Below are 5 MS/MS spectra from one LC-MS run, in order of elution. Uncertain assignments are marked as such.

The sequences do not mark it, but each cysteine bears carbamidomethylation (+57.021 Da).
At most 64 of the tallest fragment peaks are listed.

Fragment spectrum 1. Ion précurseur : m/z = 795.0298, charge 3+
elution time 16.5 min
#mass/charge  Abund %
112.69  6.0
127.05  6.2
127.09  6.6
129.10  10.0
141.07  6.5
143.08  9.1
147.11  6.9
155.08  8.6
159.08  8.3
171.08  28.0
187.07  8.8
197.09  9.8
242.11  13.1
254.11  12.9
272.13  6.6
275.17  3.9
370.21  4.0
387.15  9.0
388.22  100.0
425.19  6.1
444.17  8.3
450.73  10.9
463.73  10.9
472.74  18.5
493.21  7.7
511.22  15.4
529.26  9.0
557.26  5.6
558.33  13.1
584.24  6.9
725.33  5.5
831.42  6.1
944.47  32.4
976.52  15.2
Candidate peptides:
  GEP(ox)GTP(ox)GSP(ox)GPAGASGNP(ox)GTDGIP(ox)GAK | 0.30
Explained peaks:
  147.11 y1+ +K
  275.17 y3+ +GA
  388.22 y4+ +P(ox)
  558.33 y6+ +GI
  831.42 y9+ +GTD
  944.47 y10+ +P(ox)
  472.74 y10++
  187.07 b2+ +GE
  129.10 y1-H2O+
  370.21 y4-H2O+
  463.73 y10-H2O++
  159.08 a2+
  272.13 a3+
  127.09 internal-GP-CO
  143.08 internal-P(ox)G-CO
  155.08 internal-GP
  171.08 internal-P(ox)G
  242.11 internal-P(ox)GA
  387.15 internal-P(ox)GTD
  444.17 internal-P(ox)GTDG
  557.26 internal-P(ox)GTDGI

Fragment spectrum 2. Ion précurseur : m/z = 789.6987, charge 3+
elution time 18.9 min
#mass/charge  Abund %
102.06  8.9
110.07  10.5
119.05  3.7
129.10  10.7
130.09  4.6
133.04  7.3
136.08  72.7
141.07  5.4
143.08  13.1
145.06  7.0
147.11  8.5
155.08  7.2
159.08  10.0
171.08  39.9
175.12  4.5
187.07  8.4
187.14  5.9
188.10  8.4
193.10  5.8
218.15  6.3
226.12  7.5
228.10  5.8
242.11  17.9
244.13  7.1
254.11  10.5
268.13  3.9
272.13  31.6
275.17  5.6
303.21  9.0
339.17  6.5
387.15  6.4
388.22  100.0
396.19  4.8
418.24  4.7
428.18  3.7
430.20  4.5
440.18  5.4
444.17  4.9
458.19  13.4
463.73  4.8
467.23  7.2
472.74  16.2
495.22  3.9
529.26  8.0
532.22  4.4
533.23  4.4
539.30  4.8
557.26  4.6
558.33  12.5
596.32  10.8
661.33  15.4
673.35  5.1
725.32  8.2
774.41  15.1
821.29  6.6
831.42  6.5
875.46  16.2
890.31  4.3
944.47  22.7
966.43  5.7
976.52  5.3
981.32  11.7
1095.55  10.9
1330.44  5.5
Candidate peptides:
  GEP(ox)GTPGSP(ox)GPAGASGNP(ox)GTDGIP(ox)GAK | 0.20
  GEP(ox)GTP(ox)GSPGPAGASGNP(ox)GTDGIP(ox)GAK | 0.20
Explained peaks for the leading candidate:
  147.11 y1+ +K
  218.15 y2+ +A
  275.17 y3+ +G
  388.22 y4+ +P(ox)
  558.33 y6+ +GI
  673.35 y7+ +D
  774.41 y8+ +T
  831.42 y9+ +G
  944.47 y10+ +P(ox)
  472.74 y10++
  187.07 b2+ +GE
  458.19 b5+ +P(ox)GT
  966.43 b11+
  129.10 y1-H2O+
  130.09 y1-NH3+
  463.73 y10-H2O++
  440.18 b5-H2O+
  159.08 a2+
  272.13 a3+
  430.20 a5+
  226.12 internal-GPA
  242.11 internal-PGS
  268.13 internal-P(ox)GP
  339.17 internal-P(ox)GPA
  387.15 internal-P(ox)GTD
  396.19 internal-P(ox)GPAG
  444.17 internal-P(ox)GTDG
  467.23 internal-P(ox)GPAGA
  557.26 internal-P(ox)GTDGI
  102.06 immonium E

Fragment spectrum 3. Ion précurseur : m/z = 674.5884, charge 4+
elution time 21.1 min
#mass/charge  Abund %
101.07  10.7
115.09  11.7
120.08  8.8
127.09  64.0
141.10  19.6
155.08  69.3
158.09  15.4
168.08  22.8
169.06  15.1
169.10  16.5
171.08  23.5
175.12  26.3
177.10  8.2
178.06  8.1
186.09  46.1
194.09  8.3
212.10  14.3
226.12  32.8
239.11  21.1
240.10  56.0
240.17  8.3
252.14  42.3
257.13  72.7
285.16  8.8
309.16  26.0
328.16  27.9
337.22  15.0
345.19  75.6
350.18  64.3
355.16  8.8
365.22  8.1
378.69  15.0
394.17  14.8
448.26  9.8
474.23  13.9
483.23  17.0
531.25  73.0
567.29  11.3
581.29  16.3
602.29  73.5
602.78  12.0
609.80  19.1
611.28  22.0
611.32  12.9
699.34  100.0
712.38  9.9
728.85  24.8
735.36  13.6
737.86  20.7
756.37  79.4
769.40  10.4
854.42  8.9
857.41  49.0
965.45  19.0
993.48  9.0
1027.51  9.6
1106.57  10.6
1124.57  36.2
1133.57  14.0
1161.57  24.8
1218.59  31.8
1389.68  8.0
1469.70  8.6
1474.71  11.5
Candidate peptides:
  QGAPGASGDRGPP(ox)GPVGPPGLTGPAGEP(ox)GR | 0.30
Explained peaks:
  175.12 y1+ +R
  345.19 y3+ +P(ox)G
  474.23 y4+ +E
  531.25 y5+ +G
  602.29 y6+ +A
  699.34 y7+ +P
  350.18 y7++
  756.37 y8+ +G
  378.69 y8++
  857.41 y9+ +T
  1027.51 y11+ +GL
  1124.57 y12+ +P
  611.32 y13++ +P
  186.09 b2+ +QG
  257.13 b3+ +A
  611.28 b14++
  1474.71 b17+ +PVG
  737.86 b17++
  328.16 y3-NH3+
  1106.57 y12-H2O+
  168.08 b2-H2O+
  169.06 b2-NH3+
  239.11 b3-H2O+
  240.10 b3-NH3+
  394.17 b5-NH3+
  602.78 b14-NH3++
  728.85 b17-H2O++
  854.42 b20-H2O++
  101.07 a1+
  158.09 a2+
  127.09 internal-PG-CO
  141.10 internal-AP-CO
  155.08 internal-PG
  169.10 internal-AP
  171.08 internal-P(ox)G
  226.12 internal-GAP
  252.14 internal-GPP
  309.16 internal-GPPG
  355.16 internal-PAGE
  365.22 internal-PPGL
  448.26 internal-PVGPP

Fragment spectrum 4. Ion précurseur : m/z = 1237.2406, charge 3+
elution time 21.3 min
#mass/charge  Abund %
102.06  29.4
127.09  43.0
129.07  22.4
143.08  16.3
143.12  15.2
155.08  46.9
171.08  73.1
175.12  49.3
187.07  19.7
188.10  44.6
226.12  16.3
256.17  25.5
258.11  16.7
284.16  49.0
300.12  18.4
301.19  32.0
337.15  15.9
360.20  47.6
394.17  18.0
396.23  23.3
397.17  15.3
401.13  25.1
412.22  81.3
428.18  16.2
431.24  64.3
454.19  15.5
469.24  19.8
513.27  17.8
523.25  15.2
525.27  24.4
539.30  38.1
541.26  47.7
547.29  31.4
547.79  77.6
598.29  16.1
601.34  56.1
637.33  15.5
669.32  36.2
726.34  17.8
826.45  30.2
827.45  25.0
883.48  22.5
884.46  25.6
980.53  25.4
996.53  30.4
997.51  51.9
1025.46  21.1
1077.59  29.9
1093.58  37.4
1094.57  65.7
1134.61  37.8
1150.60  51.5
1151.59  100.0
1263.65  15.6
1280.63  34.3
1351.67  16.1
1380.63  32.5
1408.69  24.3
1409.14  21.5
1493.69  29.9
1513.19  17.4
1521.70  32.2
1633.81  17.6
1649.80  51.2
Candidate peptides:
  AGEP(ox)GLQGPAGPP(ox)GEKGEP(ox)GDDGPSGAEGPP(ox)GPQGLAGQR | 0.15
  AGEP(ox)GLQGPAGP(ox)P(ox)GEKGEP(ox)GDDGPSGAEGPPGPQGLAGQR | 0.05
  AGEP(ox)GLQGPAGPP(ox)GEKGEP(ox)GDDGP(ox)SGAEGPPGPQGLAGQR | 0.05
  AGEP(ox)GLQGP(ox)AGPP(ox)GEKGEP(ox)GDDGPSGAEGPPGPQGLAGQR | 0.05
Explained peaks for the leading candidate:
  175.12 y1+ +R
  360.20 y3+ +GQ
  431.24 y4+ +A
  601.34 y6+ +GL
  826.45 y8+ +PQ
  883.48 y9+ +G
  996.53 y10+ +P(ox)
  1093.58 y11+ +P
  547.29 y11++
  1150.60 y12+ +G
  129.07 b2+ +AG
  258.11 b3+ +E
  428.18 b5+ +P(ox)G
  541.26 b6+ +L
  669.32 b7+ +Q
  726.34 b8+ +G
  523.25 b6-H2O+
  513.27 a6+
  226.12 internal-GPA
  284.16 internal-P(ox)GL
  300.12 internal-GEP(ox)
  396.23 internal-LQGP
  397.17 internal-PP(ox)GE
  401.13 internal-P(ox)GDD
  412.22 internal-P(ox)GLQ
  469.24 internal-P(ox)GLQG
  525.27 internal-PP(ox)GEK
  102.06 immonium E

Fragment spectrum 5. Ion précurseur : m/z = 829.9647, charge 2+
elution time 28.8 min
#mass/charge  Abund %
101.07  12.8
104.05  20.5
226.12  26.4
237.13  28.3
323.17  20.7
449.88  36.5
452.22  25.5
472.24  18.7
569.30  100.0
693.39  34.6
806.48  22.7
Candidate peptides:
  HVTIIELVGQPPQEV | 0.90
Explained peaks:
  472.24 y4+
  569.30 y5+ +P
  237.13 b2+ +HV
  693.39 b6+
  806.48 b7+ +L
  226.12 internal-QP
  323.17 internal-QPP
  452.22 internal-PPQE
  101.07 immonium Q

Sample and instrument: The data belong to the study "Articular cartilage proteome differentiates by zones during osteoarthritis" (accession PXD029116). Species of origin: Homo sapiens. Laser microdissection of cartilage zones, in situ trypsin digestion with RapiGest, label-free data-dependent LC-MS/MS on Q Exactive with Dionex Ultimate 3000 nanoLC. Protease for the digest: trypsin. Spectra were acquired on Q Exactive.